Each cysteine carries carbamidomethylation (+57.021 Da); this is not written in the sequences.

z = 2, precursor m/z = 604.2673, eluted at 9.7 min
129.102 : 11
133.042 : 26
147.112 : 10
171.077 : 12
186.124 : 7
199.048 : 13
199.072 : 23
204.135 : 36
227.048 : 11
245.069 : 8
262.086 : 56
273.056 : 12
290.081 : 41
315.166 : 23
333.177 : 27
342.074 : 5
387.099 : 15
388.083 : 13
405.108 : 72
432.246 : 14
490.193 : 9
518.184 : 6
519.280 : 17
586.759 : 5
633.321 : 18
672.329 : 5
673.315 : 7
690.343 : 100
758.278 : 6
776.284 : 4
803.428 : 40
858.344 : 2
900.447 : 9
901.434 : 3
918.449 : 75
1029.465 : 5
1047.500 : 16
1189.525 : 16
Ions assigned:
  129.102 y1-H2O
  133.042 a1
  147.112 y1
  186.124 y2-H2O
  204.135 y2
  262.086 a2
  290.081 b2
  315.166 y3-H2O
  333.177 y3
  387.099 b3-H2O
  405.108 b3
  432.246 y4
  519.280 y5
  633.321 y6
  672.329 y7-H2O
  673.315 y7-NH3
  690.343 y7
  758.278 b7-H2O
  776.284 b7
  803.428 y8
  900.447 y9-H2O
  901.434 y9-NH3
  918.449 y9
  1047.500 y10
Best candidate: CEDLGNSVEGK (99%)
Formula: C47H78N14O21S
Theoretical neutral mass: 1206.5187 Da
Precursor mass error: +1.1 ppm
Intensity explained: 82%
Cleavages seen: 10 of 10
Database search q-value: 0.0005
Taxon: Ornithodoros moubata
Observed mass: 1206.520 Da
Residues whose order the peaks leave open: none

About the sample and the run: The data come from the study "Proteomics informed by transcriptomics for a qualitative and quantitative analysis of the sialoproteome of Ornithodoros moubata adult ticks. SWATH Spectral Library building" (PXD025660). Origin (species): Ornithodoros moubata. Conditions of this sample: material: saliva; time: adult, newly moulted, 4 months old; treatment: pilocarpine-stimulated salivation. Cleavage enzyme: trypsin. MS instrument: TripleTOF 6600.